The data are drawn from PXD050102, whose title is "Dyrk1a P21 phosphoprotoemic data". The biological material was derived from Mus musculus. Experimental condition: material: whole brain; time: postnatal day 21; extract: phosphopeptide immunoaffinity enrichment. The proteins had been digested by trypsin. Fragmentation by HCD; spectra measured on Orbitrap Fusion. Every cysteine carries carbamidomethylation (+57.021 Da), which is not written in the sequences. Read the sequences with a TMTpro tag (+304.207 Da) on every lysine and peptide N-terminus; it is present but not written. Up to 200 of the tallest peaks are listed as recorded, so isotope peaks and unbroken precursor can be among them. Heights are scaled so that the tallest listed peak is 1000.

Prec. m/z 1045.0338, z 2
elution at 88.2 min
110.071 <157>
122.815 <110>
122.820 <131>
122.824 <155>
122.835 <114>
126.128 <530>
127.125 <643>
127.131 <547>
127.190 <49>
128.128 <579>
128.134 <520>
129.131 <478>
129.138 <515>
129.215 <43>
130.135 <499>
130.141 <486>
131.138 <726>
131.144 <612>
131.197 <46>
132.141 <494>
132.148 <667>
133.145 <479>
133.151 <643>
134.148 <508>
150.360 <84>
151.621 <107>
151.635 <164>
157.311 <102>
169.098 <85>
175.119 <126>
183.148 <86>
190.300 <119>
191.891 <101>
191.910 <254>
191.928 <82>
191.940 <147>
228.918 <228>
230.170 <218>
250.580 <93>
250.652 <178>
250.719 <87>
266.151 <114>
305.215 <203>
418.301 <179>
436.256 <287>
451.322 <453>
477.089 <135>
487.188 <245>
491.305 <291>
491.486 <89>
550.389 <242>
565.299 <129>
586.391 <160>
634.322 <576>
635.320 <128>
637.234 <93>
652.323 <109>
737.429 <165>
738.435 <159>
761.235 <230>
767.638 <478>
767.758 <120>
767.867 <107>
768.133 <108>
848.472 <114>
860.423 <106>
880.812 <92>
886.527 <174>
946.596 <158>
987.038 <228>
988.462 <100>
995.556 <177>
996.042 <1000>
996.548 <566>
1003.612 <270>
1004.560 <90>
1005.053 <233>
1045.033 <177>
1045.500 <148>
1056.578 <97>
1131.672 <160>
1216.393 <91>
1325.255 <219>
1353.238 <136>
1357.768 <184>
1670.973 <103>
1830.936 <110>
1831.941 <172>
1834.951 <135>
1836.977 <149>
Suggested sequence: MES[Phospho]PEGAGPGEIVK (0.99)
PTMs: phosphorylation on S3 | Formula: C75[13C]14H148N17[15N]4O31PS | Explained intensity: 62% | Cleavages seen: 8 of 13 | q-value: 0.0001 | Observed mass: 2088.053 Da
Ion assignments:
451.32 → y1+
550.39 → y2+
946.60 → y6+
1003.61 → y7+
1131.67 → y9+
1357.77 → y11+
436.26 → b1+
565.30 → b2+
634.32 → b3-H3PO4+
860.42 → b5-H3PO4+
996.04 → prec-H3PO4++
1045.03 → prec++
305.22 → whole tag
126.13 → reporter
127.13 → reporter
127.13 → reporter
128.13 → reporter
128.13 → reporter
129.13 → reporter
129.14 → reporter
130.14 → reporter
130.14 → reporter
131.14 → reporter
131.14 → reporter
132.14 → reporter
132.15 → reporter
133.15 → reporter
133.15 → reporter
134.15 → reporter
635.32 → b3-H3PO4+ 13C
996.55 → prec-H3PO4++ 13C